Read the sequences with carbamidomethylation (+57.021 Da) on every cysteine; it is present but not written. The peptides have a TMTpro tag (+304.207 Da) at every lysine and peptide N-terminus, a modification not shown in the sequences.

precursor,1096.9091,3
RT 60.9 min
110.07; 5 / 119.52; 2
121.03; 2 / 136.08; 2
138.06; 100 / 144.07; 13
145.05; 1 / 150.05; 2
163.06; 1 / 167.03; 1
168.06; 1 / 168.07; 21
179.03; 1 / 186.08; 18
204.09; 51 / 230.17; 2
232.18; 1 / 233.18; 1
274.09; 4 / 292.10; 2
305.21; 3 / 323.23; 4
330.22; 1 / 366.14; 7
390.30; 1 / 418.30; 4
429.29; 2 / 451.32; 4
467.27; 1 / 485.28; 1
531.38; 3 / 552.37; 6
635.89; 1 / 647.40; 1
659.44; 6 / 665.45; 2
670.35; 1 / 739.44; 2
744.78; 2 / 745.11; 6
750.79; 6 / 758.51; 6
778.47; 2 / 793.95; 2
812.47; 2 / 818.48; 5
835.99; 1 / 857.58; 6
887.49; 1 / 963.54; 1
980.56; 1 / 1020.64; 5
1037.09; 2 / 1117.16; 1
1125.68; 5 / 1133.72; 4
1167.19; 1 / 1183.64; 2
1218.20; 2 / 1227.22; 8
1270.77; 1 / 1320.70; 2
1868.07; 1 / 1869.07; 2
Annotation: 451.32 y1 +K; 552.37 y2 +T; 665.45 y3 +I; 980.56 y6 +SNN; 418.30 b1 +L; 531.38 b2 +L; 659.44 b3 +Q; 758.51 b4 +V; 857.58 b5 +V; 1020.64 b6 +Y; 1133.72 b7 +L; 1270.77 b8 +H; 635.89 b8^2+; 963.54 y6-NH3; 390.30 a1; 138.06 HexNAc fragment oxonium; 144.07 HexNAc fragment oxonium; 168.07 HexNAc-2H2O oxonium; 186.08 HexNAc-H2O oxonium; 204.09 HexNAc oxonium; 366.14 HexHexNAc oxonium; 750.79 Y0^3+; 818.48 Y1^3+; 1125.68 Y0^2+; 1227.22 Y1^2+; 110.07 immonium H; 136.08 immonium Y; 305.21 cleaved tag
Proposed peptide: LLQVVYLHSNNITK plus an N-glycan near 1038 Da; its composition is open
Reliability: highly likely
Close rivals: none close

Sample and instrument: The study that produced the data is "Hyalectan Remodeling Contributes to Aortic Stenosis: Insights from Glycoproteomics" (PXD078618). Source organism: Homo sapiens. The sample: material: aortic valve leaflet; extract: guanidine HCl extract, glycopeptide enriched (HILIC-Z); multiplexed groups: control valve, noncalcified and calcified regions of diseased valve, pooled reference. Proteins were proteolysed with trypsin. Instrument and fragmentation method: Orbitrap Ascend, HCD.